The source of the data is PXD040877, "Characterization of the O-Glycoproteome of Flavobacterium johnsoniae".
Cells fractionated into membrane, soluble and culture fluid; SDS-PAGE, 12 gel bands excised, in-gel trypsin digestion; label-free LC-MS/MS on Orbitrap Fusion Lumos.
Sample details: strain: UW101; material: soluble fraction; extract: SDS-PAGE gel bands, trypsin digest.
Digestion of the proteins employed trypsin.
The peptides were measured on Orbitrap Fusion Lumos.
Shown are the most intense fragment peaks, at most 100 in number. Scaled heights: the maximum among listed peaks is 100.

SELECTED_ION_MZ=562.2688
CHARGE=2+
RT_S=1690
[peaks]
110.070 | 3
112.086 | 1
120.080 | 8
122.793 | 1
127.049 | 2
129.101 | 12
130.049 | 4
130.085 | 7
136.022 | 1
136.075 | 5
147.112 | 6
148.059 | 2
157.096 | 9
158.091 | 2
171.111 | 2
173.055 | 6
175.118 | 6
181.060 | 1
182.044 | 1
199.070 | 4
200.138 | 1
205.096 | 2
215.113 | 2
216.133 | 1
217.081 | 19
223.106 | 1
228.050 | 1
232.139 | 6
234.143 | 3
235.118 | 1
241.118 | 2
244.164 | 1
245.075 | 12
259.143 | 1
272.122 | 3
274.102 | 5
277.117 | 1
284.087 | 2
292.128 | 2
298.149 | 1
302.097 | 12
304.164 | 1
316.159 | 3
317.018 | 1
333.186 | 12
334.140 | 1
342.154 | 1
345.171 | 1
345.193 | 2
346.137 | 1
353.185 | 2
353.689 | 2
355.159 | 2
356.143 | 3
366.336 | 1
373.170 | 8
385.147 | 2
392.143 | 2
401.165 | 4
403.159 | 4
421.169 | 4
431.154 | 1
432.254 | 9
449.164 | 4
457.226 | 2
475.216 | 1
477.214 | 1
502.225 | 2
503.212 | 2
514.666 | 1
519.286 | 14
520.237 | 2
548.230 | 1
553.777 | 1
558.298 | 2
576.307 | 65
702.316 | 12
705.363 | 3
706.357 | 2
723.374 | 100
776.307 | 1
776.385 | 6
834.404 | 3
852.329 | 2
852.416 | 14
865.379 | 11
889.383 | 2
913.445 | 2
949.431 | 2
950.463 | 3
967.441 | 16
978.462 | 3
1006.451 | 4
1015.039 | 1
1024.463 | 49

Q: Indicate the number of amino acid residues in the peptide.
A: The peptide is 11 residues long.

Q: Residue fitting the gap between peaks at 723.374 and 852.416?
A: A gap of 129.042 fits glutamate (E), residue mass 129.043.

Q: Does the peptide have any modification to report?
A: Yes, the peptide has deamidation on N3.

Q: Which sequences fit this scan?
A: VGN(+0.98)EFGSVTGR
Probability: 0.99

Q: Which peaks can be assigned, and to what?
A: imm(R-NH3) at 112.086, imm(F) at 120.080, a2 at 129.101, b2 at 157.096, y1-NH3 at 158.091, int(GN(+0.98)) at 173.055, y1 at 175.118, int(FG) at 205.096, y2-NH3 at 215.113, int(N(+0.98)E-CO) at 217.081, y2 at 232.139, int(N(+0.98)E) at 245.075, b3 at 272.122, int(EF) at 277.117, int(GN(+0.98)E-H2O) at 284.087, int(FGS) at 292.128, int(GN(+0.98)E) at 302.097, y3-NH3 at 316.159, y3 at 333.186, int(EFG) at 334.140, y7-H2O++ at 353.185, a4 at 373.170, int(N(+0.98)EF) at 392.143, b4 at 401.165, int(EFGS) at 421.169, y4 at 432.254, int(GN(+0.98)EF) at 449.164, y9-H2O++ at 475.216, y5 at 519.286, a5 at 520.237, b5 at 548.230, y6-H2O at 558.298, y6 at 576.307, y7-H2O at 705.363, y7 at 723.374, y8-H2O at 834.404, y8 at 852.416, y9 at 967.441, y10-H2O at 1006.451, y10 at 1024.463

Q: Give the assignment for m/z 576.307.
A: m/z 576.307, ion y6, the last 6 residues (GSVTGR), charge 1+.

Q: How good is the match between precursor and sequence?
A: Error in ppm: -6.7 (calculated m/z 562.2726).